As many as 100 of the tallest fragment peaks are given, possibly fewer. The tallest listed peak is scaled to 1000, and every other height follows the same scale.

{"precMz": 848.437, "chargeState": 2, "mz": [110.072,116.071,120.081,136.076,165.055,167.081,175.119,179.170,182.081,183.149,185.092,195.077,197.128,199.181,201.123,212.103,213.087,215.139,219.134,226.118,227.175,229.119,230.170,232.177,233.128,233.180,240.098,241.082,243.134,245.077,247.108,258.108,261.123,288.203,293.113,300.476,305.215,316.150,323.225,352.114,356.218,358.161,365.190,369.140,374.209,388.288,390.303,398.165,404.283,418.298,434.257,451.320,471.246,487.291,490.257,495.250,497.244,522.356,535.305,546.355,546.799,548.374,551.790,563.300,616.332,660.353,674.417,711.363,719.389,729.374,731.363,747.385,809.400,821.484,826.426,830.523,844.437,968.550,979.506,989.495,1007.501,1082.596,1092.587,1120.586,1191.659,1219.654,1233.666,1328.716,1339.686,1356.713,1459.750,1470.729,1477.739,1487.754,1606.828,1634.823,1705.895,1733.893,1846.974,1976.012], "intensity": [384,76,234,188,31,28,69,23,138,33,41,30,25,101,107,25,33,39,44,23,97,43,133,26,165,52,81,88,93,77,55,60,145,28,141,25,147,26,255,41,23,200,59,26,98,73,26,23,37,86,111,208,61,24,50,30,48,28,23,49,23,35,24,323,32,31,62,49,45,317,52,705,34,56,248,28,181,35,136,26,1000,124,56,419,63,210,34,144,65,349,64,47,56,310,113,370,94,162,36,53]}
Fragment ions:
1007.501  b6
747.385  b4
1120.586  b7
563.300  b2
729.374  b4-18
826.426  b5-18
358.161  internal LED
136.076  immonium Y
844.437  b5
305.215  intact tag
979.506  a6
434.257  b1
201.123  y2-18
374.209  internal PYL
471.246  internal LLED
1477.739  b10
1092.587  a7
731.363  internal PYLLED
719.389  a4
219.134  y2
1233.666  b8
616.332  internal PYLLE
660.353  b3
316.150  y3-18
989.495  b6-18
487.291  internal PYLL
535.305  a2
356.218  internal LLE
Best match: (tmtpro)-EEPSPYLLEDLS (prob. 99%)
PTMs: a TMTpro tag on the N-terminus
Elemental formula: C70[13C]7H119N13[15N]2O27
Calculated mass: 1694.8575 Da
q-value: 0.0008
Observed mass: 1694.859 Da

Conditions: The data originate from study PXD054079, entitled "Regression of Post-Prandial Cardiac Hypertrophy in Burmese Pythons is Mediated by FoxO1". The sample was taken from Python bivittatus. Sample conditions: material: heart ventricle tissue; mixed: pooled feeding timepoints (TMT multiplex). The proteins were cleaved with trypsin. Data acquired on Q Exactive HF-X. Multiply charged fragments may be listed at their singly charged m/z, since the data were charge-deconvoluted.